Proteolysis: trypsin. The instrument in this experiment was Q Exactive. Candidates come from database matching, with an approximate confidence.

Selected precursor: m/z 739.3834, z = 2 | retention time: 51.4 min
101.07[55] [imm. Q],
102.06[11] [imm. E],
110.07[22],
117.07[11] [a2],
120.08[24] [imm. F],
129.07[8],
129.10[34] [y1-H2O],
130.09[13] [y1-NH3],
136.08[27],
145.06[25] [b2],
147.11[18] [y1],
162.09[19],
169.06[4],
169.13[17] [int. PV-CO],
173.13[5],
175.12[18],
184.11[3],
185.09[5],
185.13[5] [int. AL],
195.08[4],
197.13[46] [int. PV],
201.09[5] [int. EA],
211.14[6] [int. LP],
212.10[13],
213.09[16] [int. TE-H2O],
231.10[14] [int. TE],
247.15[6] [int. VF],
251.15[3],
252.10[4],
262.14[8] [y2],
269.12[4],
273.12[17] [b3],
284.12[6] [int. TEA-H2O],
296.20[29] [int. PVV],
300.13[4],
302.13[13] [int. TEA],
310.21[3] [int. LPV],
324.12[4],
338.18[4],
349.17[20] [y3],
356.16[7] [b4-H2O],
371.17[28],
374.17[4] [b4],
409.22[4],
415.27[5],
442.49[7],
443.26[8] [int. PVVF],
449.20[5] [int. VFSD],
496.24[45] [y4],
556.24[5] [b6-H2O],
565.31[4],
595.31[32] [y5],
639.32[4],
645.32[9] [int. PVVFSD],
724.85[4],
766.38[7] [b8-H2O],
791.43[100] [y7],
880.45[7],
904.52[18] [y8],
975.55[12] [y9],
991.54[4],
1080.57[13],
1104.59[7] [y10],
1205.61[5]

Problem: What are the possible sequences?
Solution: SGQTEALPVVFSDK
Estimated probability: 0.99

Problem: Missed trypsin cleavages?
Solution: The peptide contains none.

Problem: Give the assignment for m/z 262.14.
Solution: The peak at m/z 262.14 is the ion y2, which here means the last 2 residues (DK), charge 1+.

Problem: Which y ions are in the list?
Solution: y1, y2, y3, y4, y5, y7, y8, y9 and y10.